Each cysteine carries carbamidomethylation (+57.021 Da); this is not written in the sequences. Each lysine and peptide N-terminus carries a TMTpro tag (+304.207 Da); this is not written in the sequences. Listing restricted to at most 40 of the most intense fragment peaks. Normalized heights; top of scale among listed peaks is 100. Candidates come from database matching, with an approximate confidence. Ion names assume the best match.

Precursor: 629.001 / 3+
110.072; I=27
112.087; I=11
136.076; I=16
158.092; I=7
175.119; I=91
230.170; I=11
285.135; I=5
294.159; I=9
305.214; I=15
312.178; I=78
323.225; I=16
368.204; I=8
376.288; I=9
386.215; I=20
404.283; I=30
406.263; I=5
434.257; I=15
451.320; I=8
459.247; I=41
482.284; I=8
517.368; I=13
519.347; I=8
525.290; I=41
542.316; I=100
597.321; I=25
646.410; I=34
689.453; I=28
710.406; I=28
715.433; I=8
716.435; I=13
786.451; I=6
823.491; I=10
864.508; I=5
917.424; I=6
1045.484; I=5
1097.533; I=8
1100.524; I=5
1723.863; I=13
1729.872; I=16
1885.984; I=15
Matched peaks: 112.087: imm(R-NH3) | 136.076: imm(Y) | 158.092: y1-NH3 | 175.119: y1 | 305.214: whole tag | 368.204: int. PNR | 406.263: a1 | 434.257: b1 | 525.290: y4-NH3 | 542.316: y4 | 597.321: b2 | 710.406: b3 | 823.491: b4 | 917.424: y7-NH3 | 1045.484: y8-NH3
Leading candidate: EYLLQYNDPNRR
Probability correct: 0.99
Also possible: -
PTMs: only the fixed ones; Theoretical neutral mass: 1883.9815 Da; Share of listed intensity explained: 47%; Backbone bonds with an ion: 6 of 11; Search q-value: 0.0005; Precursor neutral mass: 1883.981 Da; Order taken from the database: Q5-D8, P9-R11

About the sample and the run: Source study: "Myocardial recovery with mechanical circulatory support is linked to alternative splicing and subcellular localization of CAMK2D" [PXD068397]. The sample originates from Homo sapiens. Protease: trypsin. The experiment used Q Exactive HF-X as its mass spectrometer. Where isotope peaks gave a fragment's charge, it was converted to its singly charged m/z.